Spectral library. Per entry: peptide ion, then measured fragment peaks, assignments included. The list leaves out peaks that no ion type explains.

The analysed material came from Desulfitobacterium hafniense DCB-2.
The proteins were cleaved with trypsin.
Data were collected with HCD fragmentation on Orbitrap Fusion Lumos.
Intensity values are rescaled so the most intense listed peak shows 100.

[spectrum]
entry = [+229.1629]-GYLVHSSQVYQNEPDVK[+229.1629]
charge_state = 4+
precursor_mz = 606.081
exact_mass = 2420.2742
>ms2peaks
[101.072,5] [immonium Q] [102.056,8] [immonium E] [110.072,52] [immonium H] [136.077,38] [immonium Y]
[185.094,9] [int. PD-CO] [213.089,12] [int. PD] [216.100,5] [int. SQ] [225.100,6] [int. HS]
[230.172,61] [tag ion] [263.141,12] [int. VY] [292.131,7] [int. YQ] [344.216,100] [y4++]
[376.279,60] [y1] [400.240,19] [b5++] [434.752,6] [b6-H2O++] [443.757,18] [b6++]
[450.259,11] [b2] [475.348,45] [y2] [478.268,18] [b7-H2O++] [487.275,7] [b7++]
[542.297,35] [b8-H2O++] [551.303,51] [b8++] [563.344,18] [b3] [590.376,32] [y3]
[600.837,31] [b9++] [634.418,4] [a4] [662.413,47] [b4] [682.370,9] [b10++]
[687.429,60] [y4] [799.471,12] [b5]
Posterior probability: 99%

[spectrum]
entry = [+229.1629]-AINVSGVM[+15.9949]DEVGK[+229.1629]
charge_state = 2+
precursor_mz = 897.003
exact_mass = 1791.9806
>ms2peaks
[228.136,2] [int. IN] [230.172,100] [tag ion] [273.214,26] [a1] [301.209,51] [b1]
[376.279,17] [y1] [386.299,15] [a2] [414.294,27] [b2] [433.300,29] [y2]
[500.343,9] [a3] [528.338,46] [b3] [532.369,16] [y3] [599.411,15] [a4]
[627.407,20] [b4] [643.402,4] [y4-H2O] [661.412,22] [y4] [686.446,4] [a5]
[714.439,17] [b5] [753.451,4] [b6-H2O] [771.460,18] [b6] [776.440,10] [y5]
[842.534,26] [a7] [859.477,13] [y6-CH4SO] [865.004,35] [parent-CH4SO++] [870.529,13] [b7]
[953.567,3] [b8-CH4SO] [1015.567,11] [y8-CH4SO] [1068.595,14] [b9-CH4SO] [1102.600,18] [y9-CH4SO]
[1197.638,9] [b10-CH4SO] [1201.667,5] [y10-CH4SO] [1296.702,3] [b11-CH4SO] [1315.712,7] [y11-CH4SO]
[1428.797,5] [y12-CH4SO]
Posterior probability: 99%